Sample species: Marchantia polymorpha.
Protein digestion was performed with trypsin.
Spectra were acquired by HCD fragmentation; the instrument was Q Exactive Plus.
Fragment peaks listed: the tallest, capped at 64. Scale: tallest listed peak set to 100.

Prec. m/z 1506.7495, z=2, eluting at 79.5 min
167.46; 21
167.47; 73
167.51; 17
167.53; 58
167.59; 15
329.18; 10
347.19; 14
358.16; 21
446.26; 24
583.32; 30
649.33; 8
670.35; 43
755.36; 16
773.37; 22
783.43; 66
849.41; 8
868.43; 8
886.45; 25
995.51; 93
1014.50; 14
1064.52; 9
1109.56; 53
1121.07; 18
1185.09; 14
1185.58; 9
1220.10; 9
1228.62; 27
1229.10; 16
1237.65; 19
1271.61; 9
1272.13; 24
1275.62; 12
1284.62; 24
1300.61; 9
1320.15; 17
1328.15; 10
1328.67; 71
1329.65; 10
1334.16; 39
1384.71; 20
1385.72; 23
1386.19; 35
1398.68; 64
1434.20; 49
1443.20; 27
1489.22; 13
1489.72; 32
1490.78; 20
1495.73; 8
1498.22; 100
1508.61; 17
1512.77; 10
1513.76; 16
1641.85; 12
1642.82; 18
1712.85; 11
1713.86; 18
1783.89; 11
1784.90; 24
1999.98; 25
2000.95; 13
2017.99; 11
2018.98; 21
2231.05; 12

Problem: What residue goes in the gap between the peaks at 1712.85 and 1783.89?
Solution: The residue matching the gap of 71.04 is alanine (A), residue mass 71.04.

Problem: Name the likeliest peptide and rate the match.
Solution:
1. IEDLSSQLQSQAAEQFKNPDLSHVEAK, 99%

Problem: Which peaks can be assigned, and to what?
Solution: 329.18 y3-H2O, 347.19 y3, 358.16 b3, 446.26 y4, 583.32 y5, 649.33 internal-PDLSHV, 670.35 y6, 755.36 b7-H2O, 773.37 b7, 783.43 y7, 868.43 b8-H2O, 886.45 b8, 995.51 y9, 1014.50 b9, 1109.56 y10, 1237.65 y11, 1271.61 y23++, 1275.62 b23-NH3++, 1328.15 y24++, 1384.71 y12, 1385.72 y12 isotope, 1495.73 y13-NH3, 1498.22 precursor-NH3++, 1512.77 y13, 1513.76 y13 isotope, 1712.85 y15, 1783.89 y16, 1999.98 b18-H2O, 2000.95 b18-NH3, 2017.99 b18, 2018.98 b18 isotope

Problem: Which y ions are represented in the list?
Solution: y3, y4, y5, y6, y7, y9, y10, y11, y12, y13, y15, y16, y23 and y24.

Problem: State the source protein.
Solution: NAC-A/B domain-containing protein (AXG93_1406s1270, A0A176W222), residues 118 to 144.

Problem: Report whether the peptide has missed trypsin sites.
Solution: After K17; 1 in total.